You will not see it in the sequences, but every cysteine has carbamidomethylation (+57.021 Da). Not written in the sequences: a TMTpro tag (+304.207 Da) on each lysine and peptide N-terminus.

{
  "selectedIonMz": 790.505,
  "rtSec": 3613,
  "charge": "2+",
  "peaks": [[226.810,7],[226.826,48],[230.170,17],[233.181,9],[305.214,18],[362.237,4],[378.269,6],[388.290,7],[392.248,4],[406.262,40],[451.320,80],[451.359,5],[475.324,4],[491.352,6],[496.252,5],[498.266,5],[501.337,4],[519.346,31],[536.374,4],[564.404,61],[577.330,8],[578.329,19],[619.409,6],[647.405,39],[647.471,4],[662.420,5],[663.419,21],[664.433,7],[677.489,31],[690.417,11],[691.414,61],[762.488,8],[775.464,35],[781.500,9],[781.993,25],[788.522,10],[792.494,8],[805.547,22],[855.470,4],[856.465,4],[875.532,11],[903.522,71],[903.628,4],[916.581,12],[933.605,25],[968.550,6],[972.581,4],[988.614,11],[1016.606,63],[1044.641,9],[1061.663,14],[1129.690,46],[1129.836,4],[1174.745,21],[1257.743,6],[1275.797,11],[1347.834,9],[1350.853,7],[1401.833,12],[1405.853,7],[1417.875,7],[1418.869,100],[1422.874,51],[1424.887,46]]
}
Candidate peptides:
- TLQQQIIK, secure
Modified residues: only the fixed ones | Theoretical neutral mass: 1578.9954 Da | Intensity explained: 56% | Backbone bonds with an ion: 7 of 7 | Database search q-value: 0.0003 | Order not shown by the fragments: none
Annotated peaks: y1 451.320; b5 903.522; b6 1016.606; y2 564.404; b7 1129.690; b1 406.262; b3 647.405; b4 775.464; b2 519.346; y3 677.489; parent-NH3++ 781.993; y5 933.605; y4 805.547; y7 1174.745; cleaved tag 305.214; y6 1061.663; y5-NH3 916.581; a5 875.532; a6 988.614; y4-NH3 788.522; y6-NH3 1044.641; parent-H2O++ 781.500; a2 491.352; a1 378.269; a3 619.409; int. LQQQ 498.266; b2-H2O 501.337

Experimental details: Cleaved with trypsin. The peptides were measured on Orbitrap Fusion Lumos.